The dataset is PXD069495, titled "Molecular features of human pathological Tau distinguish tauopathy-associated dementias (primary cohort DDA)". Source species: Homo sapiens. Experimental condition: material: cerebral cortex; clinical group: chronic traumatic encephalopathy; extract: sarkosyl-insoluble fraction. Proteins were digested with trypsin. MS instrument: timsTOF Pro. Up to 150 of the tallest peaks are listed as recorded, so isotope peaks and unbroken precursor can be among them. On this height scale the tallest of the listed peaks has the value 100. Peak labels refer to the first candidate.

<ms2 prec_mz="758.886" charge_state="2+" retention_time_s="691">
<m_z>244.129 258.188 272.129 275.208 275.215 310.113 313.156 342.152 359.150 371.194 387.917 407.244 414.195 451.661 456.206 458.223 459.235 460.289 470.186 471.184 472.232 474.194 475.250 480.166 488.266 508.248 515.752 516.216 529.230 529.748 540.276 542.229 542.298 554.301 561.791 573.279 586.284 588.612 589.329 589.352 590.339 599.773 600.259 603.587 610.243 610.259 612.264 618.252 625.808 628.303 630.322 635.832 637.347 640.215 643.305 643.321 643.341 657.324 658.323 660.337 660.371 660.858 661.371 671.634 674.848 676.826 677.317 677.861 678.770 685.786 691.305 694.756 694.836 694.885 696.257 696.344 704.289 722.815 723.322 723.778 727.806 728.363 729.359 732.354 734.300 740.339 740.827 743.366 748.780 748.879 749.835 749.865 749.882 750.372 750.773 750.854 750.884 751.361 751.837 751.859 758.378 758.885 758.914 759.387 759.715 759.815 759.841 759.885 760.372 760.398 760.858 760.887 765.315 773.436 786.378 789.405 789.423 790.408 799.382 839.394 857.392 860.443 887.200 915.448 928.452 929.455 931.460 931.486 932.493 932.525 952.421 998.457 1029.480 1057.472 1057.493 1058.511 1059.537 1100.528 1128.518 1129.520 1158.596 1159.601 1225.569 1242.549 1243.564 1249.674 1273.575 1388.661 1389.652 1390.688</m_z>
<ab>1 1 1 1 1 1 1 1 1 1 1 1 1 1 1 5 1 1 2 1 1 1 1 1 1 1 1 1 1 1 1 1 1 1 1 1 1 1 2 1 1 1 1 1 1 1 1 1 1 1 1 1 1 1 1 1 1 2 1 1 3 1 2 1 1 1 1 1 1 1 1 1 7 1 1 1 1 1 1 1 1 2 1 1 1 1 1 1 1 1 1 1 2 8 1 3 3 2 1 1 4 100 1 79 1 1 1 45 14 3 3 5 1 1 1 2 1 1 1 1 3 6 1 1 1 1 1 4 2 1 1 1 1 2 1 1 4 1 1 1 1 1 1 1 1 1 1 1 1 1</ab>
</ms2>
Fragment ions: y2 at 275.208, y4 at 460.289, y5 at 589.329, y6 at 660.371, y7 at 789.405, y8 at 860.443, y9 at 931.486, y10 at 1059.537, y11 at 1158.596, y13 at 1388.661, y13^2 at 694.836, b2 at 244.129, b3 at 359.150, b4 at 458.223, b5 at 586.284, b6 at 657.324, b7 at 728.363, b8 at 857.392, b9 at 928.452, b10 at 1057.472, b11 at 1128.518, b12 at 1242.549, y6-17 at 643.341, y12-18^2 at 628.303, b8-18 at 839.394, b9-17^2 at 456.206, b13-18^2 at 676.826, b13-17^2 at 677.317, a10 at 1029.480, p-18^2 at 749.882, p-17^2 at 750.372, p^2 at 758.885, internal DVQA at 414.195, b6 M+1 at 658.323, y6 M+1 at 661.371, p^2 M+1 at 759.387, y7 M+1 at 790.408, b9 M+1 at 929.455, y9 M+1 at 932.493, b11 M+1 at 1129.520, y11 M+1 at 1159.601, y13 M+1 at 1389.652
Candidate: KDDVQAAEAEANKK
Certainty: 0.99
Runners-up: none
Mods: none
Molecular formula: C62H105N19O25
Calculated monoisotopic mass: 1515.7529 Da
Intensity explained: 60%
Backbone bonds with an ion: 12 of 13
Neutral mass: 1515.757 Da